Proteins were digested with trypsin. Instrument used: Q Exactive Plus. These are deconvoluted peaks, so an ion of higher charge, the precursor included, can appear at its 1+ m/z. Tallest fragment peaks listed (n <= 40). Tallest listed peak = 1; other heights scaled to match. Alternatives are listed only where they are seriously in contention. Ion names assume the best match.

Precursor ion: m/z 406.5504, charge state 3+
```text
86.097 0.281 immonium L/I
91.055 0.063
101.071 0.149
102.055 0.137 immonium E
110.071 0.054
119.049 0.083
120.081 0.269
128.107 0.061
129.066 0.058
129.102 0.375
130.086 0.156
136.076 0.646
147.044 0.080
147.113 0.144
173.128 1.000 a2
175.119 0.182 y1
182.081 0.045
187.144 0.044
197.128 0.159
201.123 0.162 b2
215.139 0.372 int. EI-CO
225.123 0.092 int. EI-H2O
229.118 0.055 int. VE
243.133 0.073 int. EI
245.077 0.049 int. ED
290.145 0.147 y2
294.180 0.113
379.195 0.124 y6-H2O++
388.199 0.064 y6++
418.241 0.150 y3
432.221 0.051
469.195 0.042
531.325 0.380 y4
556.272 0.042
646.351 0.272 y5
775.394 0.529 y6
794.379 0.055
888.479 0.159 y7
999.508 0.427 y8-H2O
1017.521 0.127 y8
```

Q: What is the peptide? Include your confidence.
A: TVEIEDLKDR
Conf.: near certain

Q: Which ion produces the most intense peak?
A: m/z 173.128 is identified as a2, representing the first 2 residues (TV), charge 1+, minus CO.

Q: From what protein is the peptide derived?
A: LysM domain-containing protein (SAMN05444388_105125, A0A1M5NU33), residues 281 to 290.

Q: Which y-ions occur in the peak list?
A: y1, y2, y3, y4, y5, y6, y7 and y8.

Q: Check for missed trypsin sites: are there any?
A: 1, on the C-terminal side of K8.